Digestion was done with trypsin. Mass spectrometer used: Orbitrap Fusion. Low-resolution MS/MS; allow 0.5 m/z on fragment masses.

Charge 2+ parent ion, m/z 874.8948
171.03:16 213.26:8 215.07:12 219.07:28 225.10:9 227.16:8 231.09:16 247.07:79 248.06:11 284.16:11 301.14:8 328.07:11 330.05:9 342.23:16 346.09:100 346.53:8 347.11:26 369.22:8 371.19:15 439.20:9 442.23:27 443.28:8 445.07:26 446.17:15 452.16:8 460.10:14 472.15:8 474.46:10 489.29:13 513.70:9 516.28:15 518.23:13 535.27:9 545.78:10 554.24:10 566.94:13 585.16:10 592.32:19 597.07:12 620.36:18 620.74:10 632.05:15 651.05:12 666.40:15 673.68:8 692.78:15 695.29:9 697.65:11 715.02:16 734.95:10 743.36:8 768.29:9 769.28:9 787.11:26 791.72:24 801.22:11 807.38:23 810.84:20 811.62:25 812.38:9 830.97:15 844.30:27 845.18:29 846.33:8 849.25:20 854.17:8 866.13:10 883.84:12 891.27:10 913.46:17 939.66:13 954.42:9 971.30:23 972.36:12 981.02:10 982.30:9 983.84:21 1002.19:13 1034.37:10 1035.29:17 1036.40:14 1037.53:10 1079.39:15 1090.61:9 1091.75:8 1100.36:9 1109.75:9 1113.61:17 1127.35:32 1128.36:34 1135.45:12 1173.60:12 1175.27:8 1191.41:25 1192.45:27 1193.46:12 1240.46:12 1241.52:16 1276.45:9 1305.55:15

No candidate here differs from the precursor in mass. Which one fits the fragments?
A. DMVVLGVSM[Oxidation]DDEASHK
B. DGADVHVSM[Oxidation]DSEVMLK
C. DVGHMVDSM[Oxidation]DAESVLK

Answer: A (DMVVLGVSM[Oxidation]DDEASHK).

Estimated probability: 99%
Labelled peaks: 346.09: b3, 247.07: b2, 219.07: a2, 442.23: y4, 445.07: b4, 1191.41: y11, 1035.29: y9, 371.19: y3, 1036.40: y9 13C, 284.16: y2, 801.22: y7 or b8, 328.07: b3-H2O, 866.13: prec-H2O^2, 554.24: y5-NH3, 443.28: y4 13C